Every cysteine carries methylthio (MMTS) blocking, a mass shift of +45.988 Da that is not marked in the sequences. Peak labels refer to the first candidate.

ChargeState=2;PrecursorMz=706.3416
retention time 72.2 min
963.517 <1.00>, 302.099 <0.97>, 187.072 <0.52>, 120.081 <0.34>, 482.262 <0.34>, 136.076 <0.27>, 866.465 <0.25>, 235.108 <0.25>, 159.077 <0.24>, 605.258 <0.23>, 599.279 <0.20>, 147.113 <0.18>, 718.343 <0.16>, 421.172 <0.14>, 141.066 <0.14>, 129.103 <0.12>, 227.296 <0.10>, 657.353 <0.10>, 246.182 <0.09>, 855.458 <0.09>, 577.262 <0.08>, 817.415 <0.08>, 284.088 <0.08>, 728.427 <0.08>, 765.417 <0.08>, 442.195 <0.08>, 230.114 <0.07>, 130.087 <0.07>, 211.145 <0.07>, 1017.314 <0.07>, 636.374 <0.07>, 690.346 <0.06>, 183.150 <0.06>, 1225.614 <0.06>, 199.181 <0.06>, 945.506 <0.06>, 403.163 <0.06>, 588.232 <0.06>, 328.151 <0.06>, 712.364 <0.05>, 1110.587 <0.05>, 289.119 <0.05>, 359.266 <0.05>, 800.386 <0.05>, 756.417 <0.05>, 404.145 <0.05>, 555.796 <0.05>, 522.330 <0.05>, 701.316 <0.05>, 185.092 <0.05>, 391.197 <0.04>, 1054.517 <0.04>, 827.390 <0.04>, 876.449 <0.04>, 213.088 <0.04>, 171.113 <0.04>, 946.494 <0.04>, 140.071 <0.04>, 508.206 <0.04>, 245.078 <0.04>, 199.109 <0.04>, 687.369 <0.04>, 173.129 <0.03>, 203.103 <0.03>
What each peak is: 147.113 = y1, 246.182 = y2, 359.266 = y3, 522.330 = y4, 636.374 = y5, 765.417 = y6, 866.465 = y7, 963.517 = y8, 482.262 = y8++, 1110.587 = y9, 555.796 = y9++, 1225.614 = y10, 187.072 = b2, 302.099 = b3, 129.103 = y1-H2O, 130.087 = y1-NH3, 945.506 = y8-H2O, 946.494 = y8-NH3, 284.088 = b3-H2O, 159.077 = a2, 171.113 = int PT-CO, 199.109 = int PT, 245.078 = int ED, 328.151 = int PTE, 391.197 = int NYI, 442.195 = int PTEN, 508.206 = int TENY, 605.258 = int PTENY, 718.343 = int PTENYI, 120.081 = imm. F, 136.076 = imm. Y
Putative peptide: GEDFPTENYIVK
Reliability: 99%
Modified residues: none; Chemical formula: C64H94N14O22; Calculated mass: 1410.6667 Da; Mass error: +1.4 ppm; Explained intensity: 70%; Bonds covered: 10 of 11; Neutral mass: 1410.669 Da; Stretches of unproven order: G1-E2

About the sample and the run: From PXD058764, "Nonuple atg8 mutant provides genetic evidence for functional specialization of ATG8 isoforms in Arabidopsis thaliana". The specimen is from Arabidopsis thaliana. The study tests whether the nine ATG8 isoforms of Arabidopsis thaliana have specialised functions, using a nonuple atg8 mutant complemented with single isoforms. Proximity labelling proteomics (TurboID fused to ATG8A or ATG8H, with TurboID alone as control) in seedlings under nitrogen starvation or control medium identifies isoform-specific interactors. Recorded for this sample: strain: Col-0; material: seedlings, 7-day-old; extract: streptavidin pull-down of biotinylated proteins, on-bead trypsin digest. Enzyme: trypsin. Acquisition: HCD on Orbitrap Exploris 480.